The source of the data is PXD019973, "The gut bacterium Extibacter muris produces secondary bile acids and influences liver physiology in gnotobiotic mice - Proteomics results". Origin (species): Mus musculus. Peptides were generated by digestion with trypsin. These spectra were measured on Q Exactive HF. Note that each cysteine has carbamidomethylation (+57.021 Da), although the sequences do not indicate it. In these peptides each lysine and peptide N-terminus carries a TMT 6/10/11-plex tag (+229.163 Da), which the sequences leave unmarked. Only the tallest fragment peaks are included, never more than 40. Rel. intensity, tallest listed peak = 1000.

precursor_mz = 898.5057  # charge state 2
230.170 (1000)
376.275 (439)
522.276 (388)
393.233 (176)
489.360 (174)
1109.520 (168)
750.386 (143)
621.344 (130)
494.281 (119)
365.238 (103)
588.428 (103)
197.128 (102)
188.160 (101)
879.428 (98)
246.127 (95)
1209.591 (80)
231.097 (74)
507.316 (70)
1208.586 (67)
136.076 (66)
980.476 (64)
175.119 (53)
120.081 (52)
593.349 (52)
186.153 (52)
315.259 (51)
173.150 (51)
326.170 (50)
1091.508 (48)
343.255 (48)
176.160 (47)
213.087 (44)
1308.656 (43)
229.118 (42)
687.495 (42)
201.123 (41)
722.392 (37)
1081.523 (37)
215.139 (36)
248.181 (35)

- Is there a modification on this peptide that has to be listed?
  None to report.

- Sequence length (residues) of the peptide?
  It has 11 residues.

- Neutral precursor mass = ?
  1794.997 Da, found by subtracting 1.00728 from the m/z and multiplying the difference by 2.

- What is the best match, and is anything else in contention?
  YEVEETEVVIK
Certainty: firm

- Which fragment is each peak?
  136.076 = Y immonium, 201.123 = internal-EV-CO, 213.087 = internal-ET-H2O, 229.118 = internal-EV, 230.170 = cleaved tag, 231.097 = internal-ET, 365.238 = a1, 376.275 = y1, 393.233 = b1, 489.360 = y2, 494.281 = a2, 522.276 = b2, 588.428 = y3, 593.349 = a3, 621.344 = b3, 687.495 = y4, 722.392 = a4, 750.386 = b4, 879.428 = b5, 980.476 = b6, 1081.523 = a7, 1091.508 = b7-H2O, 1109.520 = b7, 1208.586 = b8, 1209.591 = b8 isotope